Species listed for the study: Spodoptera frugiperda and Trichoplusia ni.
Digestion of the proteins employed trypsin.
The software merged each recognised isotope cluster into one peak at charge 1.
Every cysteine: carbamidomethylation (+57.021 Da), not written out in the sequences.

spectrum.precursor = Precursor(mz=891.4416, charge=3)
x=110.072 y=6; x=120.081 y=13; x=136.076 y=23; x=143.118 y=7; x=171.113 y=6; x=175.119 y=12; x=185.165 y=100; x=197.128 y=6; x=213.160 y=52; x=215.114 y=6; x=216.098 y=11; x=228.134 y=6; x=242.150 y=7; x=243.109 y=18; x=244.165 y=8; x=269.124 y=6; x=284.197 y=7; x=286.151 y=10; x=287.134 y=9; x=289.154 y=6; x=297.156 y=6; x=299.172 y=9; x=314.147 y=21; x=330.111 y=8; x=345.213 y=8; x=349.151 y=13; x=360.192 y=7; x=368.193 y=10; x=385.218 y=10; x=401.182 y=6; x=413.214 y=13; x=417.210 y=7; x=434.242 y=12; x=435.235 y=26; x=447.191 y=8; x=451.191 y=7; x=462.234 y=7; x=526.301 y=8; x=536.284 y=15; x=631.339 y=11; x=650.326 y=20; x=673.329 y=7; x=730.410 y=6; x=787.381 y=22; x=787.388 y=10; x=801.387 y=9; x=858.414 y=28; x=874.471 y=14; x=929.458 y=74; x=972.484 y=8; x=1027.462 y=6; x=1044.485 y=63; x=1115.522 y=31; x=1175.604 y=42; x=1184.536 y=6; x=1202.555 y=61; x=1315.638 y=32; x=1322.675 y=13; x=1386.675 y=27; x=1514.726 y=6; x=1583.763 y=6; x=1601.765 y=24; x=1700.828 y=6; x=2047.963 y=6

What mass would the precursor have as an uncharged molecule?
2671.303 Da = 3 × (m/z − 1.00728).

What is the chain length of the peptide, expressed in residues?
27 residues long.

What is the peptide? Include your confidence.
LVAGGGAVEM(ox)AVSQALSAN(deam)AAHNTPYR
Estimated probability: 0.99

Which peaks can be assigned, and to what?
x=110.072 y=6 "immonium H"; x=120.081 y=13 "unassigned"; x=136.076 y=23 "immonium Y"; x=143.118 y=7 "internal VA-CO"; x=171.113 y=6 "internal VA"; x=175.119 y=12 "y1"; x=185.165 y=100 "a2"; x=197.128 y=6 "unassigned"; x=213.160 y=52 "b2"; x=215.114 y=6 "unassigned"; x=216.098 y=11 "internal SQ"; x=228.134 y=6 "internal VAG"; x=242.150 y=7 "unassigned"; x=243.109 y=18 "internal AGGG"; x=244.165 y=8 "unassigned"; x=269.124 y=6 "internal SQA-H2O"; x=284.197 y=7 "b3"; x=286.151 y=10 "unassigned"; x=287.134 y=9 "internal SQA"; x=289.154 y=6 "unassigned"; x=297.156 y=6 "unassigned"; x=299.172 y=9 "unassigned"; x=314.147 y=21 "unassigned"; x=330.111 y=8 "unassigned"; x=345.213 y=8 "unassigned"; x=349.151 y=13 "unassigned"; x=360.192 y=7 "unassigned"; x=368.193 y=10 "unassigned"; x=385.218 y=10 "unassigned"; x=401.182 y=6 "unassigned"; x=413.214 y=13 "unassigned"; x=417.210 y=7 "unassigned"; x=434.242 y=12 "unassigned"; x=435.235 y=26 "y3"; x=447.191 y=8 "internal AVEM(ox)"; x=451.191 y=7 "unassigned"; x=462.234 y=7 "unassigned"; x=526.301 y=8 "b7"; x=536.284 y=15 "y4"; x=631.339 y=11 "unassigned"; x=650.326 y=20 "y5"; x=673.329 y=7 "unassigned"; x=730.410 y=6 "unassigned"; x=787.381 y=22 "unassigned"; x=787.388 y=10 "y6"; x=801.387 y=9 "y15 2+"; x=858.414 y=28 "y7"; x=874.471 y=14 "unassigned"; x=929.458 y=74 "y8"; x=972.484 y=8 "b11"; x=1027.462 y=6 "y9-NH3"; x=1044.485 y=63 "y9"; x=1115.522 y=31 "y10"; x=1175.604 y=42 "unassigned"; x=1184.536 y=6 "y11-H2O"; x=1202.555 y=61 "y11"; x=1315.638 y=32 "y12"; x=1322.675 y=13 "unassigned"; x=1386.675 y=27 "y13"; x=1514.726 y=6 "y14"; x=1583.763 y=6 "y15-H2O"; x=1601.765 y=24 "y15"; x=1700.828 y=6 "y16"; x=2047.963 y=6 "y19"

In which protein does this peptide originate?
T-complex protein 1 subunit gamma (LOC118274007, A0A2H1VVJ7, Spodoptera frugiperda), residues 408 to 434.

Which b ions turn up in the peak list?
b2, b3, b7 and b11.